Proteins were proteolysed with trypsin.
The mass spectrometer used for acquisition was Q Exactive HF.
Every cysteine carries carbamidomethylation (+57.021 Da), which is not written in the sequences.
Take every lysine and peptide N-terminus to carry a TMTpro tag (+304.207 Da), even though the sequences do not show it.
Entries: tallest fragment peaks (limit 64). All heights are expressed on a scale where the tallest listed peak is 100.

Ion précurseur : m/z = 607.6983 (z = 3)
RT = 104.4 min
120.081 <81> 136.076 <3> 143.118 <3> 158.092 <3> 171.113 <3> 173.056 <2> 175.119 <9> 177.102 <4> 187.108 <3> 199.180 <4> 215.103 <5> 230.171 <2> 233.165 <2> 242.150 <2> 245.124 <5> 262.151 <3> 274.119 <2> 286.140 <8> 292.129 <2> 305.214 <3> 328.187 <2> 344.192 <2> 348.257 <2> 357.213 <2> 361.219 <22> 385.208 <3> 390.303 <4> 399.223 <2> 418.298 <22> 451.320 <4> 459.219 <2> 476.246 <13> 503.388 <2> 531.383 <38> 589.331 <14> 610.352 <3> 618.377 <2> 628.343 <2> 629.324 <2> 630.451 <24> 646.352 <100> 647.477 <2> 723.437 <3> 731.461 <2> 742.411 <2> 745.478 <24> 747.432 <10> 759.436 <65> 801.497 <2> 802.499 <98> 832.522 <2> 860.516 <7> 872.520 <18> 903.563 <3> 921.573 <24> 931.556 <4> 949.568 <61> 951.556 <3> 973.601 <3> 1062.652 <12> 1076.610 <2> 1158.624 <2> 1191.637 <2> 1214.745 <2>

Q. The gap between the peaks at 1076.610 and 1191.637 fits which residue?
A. The peaks are 115.027 apart, matching aspartate (D) with residue mass 115.027.

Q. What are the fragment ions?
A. 175.119 -> y1 +R; 262.151 -> y2 +S; 361.219 -> y3 +V; 476.246 -> y4 +D; 589.331 -> y5 +I; 646.352 -> y6 +G; 759.436 -> y7 +L; 872.520 -> y8 +L; 1076.610 -> y10 +GF; 1191.637 -> y11 +D; 418.298 -> b1 +L; 531.383 -> b2 +L; 630.451 -> b3 +V; 745.478 -> b4 +D; 802.499 -> b5 +G; 949.568 -> b6 +F; 1062.652 -> b7 +L; 158.092 -> y1-NH3; 245.124 -> y2-NH3; 344.192 -> y3-NH3; 459.219 -> y4-NH3; 628.343 -> y6-H2O; 629.324 -> y6-NH3; 742.411 -> y7-NH3; 931.556 -> b6-H2O; 1214.745 -> b9-H2O; 390.303 -> a1; 503.388 -> a2; 921.573 -> a6; 143.118 -> internal LG-CO; 171.113 -> internal LG; 173.056 -> internal DG; 187.108 -> internal VS; 215.103 -> internal VD; 286.140 -> internal GID; 328.187 -> internal LVD; 385.208 -> internal LVDG; 399.223 -> internal LGID; 120.081 -> F immonium; 305.214 -> intact tag

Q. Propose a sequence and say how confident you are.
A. LLVDGFLLGIDVSR
Posterior probability: 99%
Not ruled out: -

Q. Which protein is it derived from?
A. Rho GTPase-activating protein 35 (Arhgap35, P81128), residues 155 to 168; it is shared, with other genes numbering 1.